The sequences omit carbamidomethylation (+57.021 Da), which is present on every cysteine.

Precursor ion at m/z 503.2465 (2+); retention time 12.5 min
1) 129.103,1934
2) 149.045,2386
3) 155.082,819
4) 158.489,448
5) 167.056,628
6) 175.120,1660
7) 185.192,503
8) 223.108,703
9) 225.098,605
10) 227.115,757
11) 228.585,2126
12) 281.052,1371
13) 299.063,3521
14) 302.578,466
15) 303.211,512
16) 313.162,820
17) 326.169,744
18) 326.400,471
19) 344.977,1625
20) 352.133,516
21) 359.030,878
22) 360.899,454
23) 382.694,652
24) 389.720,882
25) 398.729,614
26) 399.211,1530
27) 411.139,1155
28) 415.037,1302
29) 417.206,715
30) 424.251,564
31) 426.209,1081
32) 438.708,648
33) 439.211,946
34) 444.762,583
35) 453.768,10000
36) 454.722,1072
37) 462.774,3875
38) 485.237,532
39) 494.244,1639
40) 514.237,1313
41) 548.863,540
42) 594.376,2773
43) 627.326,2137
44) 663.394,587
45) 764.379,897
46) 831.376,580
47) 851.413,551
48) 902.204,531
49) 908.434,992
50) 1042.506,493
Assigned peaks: 175.12 -> y1, 399.21 -> y3, 514.24 -> y4, 627.33 -> y5, 764.38 -> y6, 382.69 -> y6^2, 851.41 -> y7, 426.21 -> y7^2, 908.43 -> y8, 454.72 -> y8^2, 155.08 -> b2, 831.38 -> b8, 417.21 -> y7-H2O^2, 494.24 -> precursor-H2O^2
Matches: {"PGSHLDSHR": "99%"}
Modified residues: none | Molecular formula: C41H64N16O14 | Calculated mass: 1004.4788 Da | Share of listed intensity explained: 25% | Backbone bonds with an ion: 7 of 8 | Species: Homo sapiens | Observed mass: 1004.478 Da

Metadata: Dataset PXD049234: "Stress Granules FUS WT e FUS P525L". Sample: Homo sapiens. Sample conditions: material: stress granule immunoprecipitate; genotype: FUS P525L; treatment: anti-GFP pull-down (GFP-G3BP1); stress: sodium arsenite 0.5 mM. Cleavage enzyme: trypsin. Instrument = Orbitrap Exploris 480; fragmentation = HCD.